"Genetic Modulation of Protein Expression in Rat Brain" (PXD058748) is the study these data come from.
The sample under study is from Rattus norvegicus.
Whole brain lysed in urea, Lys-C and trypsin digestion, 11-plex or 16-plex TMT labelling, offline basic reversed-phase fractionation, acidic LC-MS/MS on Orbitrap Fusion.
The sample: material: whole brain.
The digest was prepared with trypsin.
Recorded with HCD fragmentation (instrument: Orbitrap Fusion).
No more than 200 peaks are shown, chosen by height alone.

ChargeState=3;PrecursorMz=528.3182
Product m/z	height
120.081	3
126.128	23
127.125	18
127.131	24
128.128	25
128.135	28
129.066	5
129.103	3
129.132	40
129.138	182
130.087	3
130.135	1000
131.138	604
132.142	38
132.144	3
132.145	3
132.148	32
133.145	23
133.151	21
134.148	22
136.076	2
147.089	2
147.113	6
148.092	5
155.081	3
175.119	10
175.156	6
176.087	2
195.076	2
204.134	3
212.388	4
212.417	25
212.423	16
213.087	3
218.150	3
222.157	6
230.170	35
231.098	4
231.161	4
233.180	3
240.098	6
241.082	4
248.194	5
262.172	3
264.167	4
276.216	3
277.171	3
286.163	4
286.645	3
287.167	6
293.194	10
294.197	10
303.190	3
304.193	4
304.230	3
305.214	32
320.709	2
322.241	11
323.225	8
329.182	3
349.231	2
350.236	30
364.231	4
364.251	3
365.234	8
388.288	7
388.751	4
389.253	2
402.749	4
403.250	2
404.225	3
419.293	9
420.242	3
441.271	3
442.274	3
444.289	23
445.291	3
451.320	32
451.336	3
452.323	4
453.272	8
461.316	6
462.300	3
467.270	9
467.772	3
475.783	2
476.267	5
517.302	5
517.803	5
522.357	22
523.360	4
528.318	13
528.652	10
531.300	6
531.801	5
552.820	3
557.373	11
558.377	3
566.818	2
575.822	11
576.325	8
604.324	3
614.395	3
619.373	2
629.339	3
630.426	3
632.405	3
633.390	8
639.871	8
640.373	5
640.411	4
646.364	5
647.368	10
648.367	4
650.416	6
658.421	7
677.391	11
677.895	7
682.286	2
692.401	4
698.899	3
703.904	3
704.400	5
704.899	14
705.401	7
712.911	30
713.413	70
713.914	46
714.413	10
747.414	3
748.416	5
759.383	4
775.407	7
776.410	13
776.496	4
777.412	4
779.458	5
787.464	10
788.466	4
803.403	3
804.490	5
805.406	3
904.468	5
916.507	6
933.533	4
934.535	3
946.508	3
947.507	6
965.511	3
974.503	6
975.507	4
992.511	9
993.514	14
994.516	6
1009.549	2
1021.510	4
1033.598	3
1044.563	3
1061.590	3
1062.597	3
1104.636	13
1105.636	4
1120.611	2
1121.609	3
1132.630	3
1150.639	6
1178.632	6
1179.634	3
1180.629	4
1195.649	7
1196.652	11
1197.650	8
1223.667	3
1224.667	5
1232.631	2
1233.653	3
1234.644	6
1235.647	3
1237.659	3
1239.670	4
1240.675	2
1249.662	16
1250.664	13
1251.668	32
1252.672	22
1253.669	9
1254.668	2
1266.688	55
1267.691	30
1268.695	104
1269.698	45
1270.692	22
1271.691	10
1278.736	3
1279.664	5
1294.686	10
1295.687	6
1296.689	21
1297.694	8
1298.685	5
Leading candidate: (+304.21)-RLTEEQAK(+304.21)
Est. probability: 99%
Next best: nothing close
Mods: a TMTpro tag on the N-terminus and a TMTpro tag on K8; Formula: C56[13C]14H121N15[15N]4O21; Backbone bonds with an ion: 6 of 7; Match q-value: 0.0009; Protein's organism: Rattus norvegicus
Interpreted peaks:
m/z 126.128: tag reporter
m/z 127.125: tag reporter
m/z 127.131: tag reporter
m/z 128.128: tag reporter
m/z 128.135: tag reporter
m/z 129.132: tag reporter
m/z 129.138: tag reporter
m/z 130.135: tag reporter
m/z 131.138: tag reporter
m/z 132.142: tag reporter
m/z 132.144: tag reporter
m/z 132.145: tag reporter
m/z 132.148: tag reporter
m/z 133.145: tag reporter
m/z 133.151: tag reporter
m/z 134.148: tag reporter
m/z 231.161: b1++
m/z 305.214: tag ion
m/z 402.749: b4++
m/z 403.250: b4++ isotope
m/z 451.320: y1
m/z 452.323: y1 isotope
m/z 461.316: b1
m/z 467.270: b5++
m/z 467.772: b5++ isotope
m/z 522.357: y2
m/z 523.360: y2 isotope
m/z 528.318: precursor+++
m/z 528.652: precursor+++ isotope
m/z 531.300: b6++
m/z 531.801: b6++ isotope
m/z 552.820: y7-H2O++
m/z 557.373: b2-NH3
m/z 558.377: b2-NH3 isotope
m/z 566.818: b7++
m/z 632.405: y3-H2O
m/z 633.390: y3-NH3
m/z 650.416: y3
m/z 658.421: b3-NH3
m/z 776.496: a4
m/z 779.458: y4
m/z 787.464: b4-NH3
m/z 788.466: b4-NH3 isotope
m/z 804.490: b4
m/z 916.507: b5-NH3
m/z 933.533: b5
m/z 934.535: b5 isotope
m/z 1009.549: y6
m/z 1033.598: a6
m/z 1044.563: b6-NH3
m/z 1061.590: b6
m/z 1062.597: b6 isotope
m/z 1104.636: a7
m/z 1105.636: a7 isotope
m/z 1132.630: b7